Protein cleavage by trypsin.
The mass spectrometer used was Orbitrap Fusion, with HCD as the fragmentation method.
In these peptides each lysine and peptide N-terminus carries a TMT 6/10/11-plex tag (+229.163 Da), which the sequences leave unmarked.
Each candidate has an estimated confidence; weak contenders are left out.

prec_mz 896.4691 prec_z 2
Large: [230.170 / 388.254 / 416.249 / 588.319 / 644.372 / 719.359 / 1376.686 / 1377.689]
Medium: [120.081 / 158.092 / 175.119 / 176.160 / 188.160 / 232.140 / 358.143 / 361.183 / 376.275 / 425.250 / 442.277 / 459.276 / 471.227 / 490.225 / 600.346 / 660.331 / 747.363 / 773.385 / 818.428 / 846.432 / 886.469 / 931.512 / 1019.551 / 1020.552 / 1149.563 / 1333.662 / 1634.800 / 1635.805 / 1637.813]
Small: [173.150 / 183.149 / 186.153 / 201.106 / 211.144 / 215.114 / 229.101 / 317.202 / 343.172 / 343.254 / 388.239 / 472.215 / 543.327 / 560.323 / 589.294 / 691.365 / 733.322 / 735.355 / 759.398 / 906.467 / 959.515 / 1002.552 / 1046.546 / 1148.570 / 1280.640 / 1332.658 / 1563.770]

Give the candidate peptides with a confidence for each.
  WPMELFDTTPLGR - high

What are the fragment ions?
y1 at 175.119 | y2 at 232.140 | y4 at 442.277 | y5 at 543.327 | y6 at 644.372 | y7 at 759.398 | y8 at 906.467 | y9 at 1019.551 | y12 at 1376.686 | b1 at 416.249 | b4 at 773.385 | b5 at 886.469 | b7 at 1148.570 | y1-NH3 at 158.092 | y2-NH3 at 215.114 | y4-NH3 at 425.250 | b9-H2O at 1332.658 | a1 at 388.254 | int(PME) at 358.143 | int(PMEL) at 471.227 | int(PMELFD) at 733.322 | imm. F at 120.081 | intact tag at 230.170 | y9 M+1 at 1020.552 | b9-H2O M+1 at 1333.662 | y12 M+1 at 1377.689

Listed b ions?
b1, b4, b5 and b7.

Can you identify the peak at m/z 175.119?
m/z 175.119 is identified as y1, representing the last residue (R), charge 1+.